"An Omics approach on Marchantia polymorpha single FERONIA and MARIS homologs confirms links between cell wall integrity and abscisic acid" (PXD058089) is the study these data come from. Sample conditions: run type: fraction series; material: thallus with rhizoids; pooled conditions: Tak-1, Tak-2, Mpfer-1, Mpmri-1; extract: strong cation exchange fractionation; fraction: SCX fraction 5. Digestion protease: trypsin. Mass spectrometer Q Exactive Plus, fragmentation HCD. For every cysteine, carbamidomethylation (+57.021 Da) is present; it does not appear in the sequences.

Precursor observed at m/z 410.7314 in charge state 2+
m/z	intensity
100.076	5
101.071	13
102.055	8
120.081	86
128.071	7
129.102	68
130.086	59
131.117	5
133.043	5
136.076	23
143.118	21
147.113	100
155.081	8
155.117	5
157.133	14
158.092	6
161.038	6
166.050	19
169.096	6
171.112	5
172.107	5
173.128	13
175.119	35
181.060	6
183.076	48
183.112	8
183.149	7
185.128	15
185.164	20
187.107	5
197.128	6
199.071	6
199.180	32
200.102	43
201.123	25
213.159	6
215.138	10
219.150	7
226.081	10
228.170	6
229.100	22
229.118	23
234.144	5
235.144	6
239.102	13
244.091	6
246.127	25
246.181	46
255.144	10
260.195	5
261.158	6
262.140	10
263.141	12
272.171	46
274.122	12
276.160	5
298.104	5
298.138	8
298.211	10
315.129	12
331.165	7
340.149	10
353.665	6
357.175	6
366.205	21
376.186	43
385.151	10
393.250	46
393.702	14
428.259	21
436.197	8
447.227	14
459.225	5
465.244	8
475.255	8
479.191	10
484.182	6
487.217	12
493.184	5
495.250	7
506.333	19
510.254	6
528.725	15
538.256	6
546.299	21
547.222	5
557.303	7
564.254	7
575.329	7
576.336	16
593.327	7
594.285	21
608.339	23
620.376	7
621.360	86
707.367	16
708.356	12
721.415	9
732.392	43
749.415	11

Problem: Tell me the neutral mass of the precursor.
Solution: It comes to 819.448 Da, via (m/z − 1.00728) × 2.

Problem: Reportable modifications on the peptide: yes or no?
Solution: No, nothing to report.

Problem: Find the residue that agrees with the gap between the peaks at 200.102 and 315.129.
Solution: The separation is 115.027, consistent with aspartate (D) at residue mass 115.027.

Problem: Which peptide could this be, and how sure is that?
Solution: AQDIFVK
Confidence: near certain, 99%

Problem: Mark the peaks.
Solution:
147.113,y1
120.081,imm F
621.360,y5
129.102,y1-H2O
130.086,y1-NH3
183.076,b2-NH3
393.250,y3
246.181,y2
376.186,internal DIF
732.392,y6-NH3
200.102,b2
366.205,y6-H2O++
506.333,y4
101.071,imm Q
315.129,b3
749.415,y6
475.255,internal DIFV
357.175,internal QDI
228.170,y2-H2O
298.104,b3-NH3
172.107,a2

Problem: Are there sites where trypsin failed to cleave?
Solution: Missed sites: 0.